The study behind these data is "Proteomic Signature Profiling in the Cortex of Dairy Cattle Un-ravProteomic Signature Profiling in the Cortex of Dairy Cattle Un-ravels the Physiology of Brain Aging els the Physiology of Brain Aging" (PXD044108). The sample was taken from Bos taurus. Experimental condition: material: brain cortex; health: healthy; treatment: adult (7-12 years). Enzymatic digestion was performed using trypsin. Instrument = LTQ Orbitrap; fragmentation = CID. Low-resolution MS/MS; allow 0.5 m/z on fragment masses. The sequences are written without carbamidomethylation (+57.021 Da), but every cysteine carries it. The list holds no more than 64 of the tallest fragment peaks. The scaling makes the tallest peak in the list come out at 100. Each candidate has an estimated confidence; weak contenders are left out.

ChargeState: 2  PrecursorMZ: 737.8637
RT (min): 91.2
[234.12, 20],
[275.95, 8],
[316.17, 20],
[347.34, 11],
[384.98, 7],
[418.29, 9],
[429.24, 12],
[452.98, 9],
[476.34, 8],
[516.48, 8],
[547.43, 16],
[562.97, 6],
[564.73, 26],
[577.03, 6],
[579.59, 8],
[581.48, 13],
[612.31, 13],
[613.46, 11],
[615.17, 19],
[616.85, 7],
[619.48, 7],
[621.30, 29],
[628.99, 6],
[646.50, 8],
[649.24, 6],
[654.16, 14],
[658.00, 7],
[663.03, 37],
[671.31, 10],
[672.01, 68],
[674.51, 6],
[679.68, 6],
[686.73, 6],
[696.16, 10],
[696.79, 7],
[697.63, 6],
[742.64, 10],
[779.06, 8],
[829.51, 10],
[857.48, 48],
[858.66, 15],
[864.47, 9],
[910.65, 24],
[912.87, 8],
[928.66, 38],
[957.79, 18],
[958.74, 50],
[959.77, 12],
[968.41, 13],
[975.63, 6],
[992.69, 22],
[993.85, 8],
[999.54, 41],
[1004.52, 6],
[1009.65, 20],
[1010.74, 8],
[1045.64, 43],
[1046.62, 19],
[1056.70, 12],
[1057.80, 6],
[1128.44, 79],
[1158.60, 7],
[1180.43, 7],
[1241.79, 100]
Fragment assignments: 347.34 is y(3), 418.29 is y(4), 742.64 is y(7), 857.48 is y(8), 958.74 is y(9), 1045.64 is y(10), 1158.60 is y(11), 316.17 is b(3), 429.24 is b(4), 516.48 is b(5), 829.51 is b(8), 1056.70 is b(10), 858.66 is y(8) 13C, 959.77 is y(9) 13C, 1046.62 is y(10) 13C, 1057.80 is b(10) 13C
Sequences that fit:
* SLDLSTDPNLAAEK selected as M+1 (favoured, 75%)
* SLDLSTDPN[Deamidated]LAAEK (outside chance, 10%)
* something else (outside chance, 15%)
Neutral mass: 1473.713 Da (M+1 peak)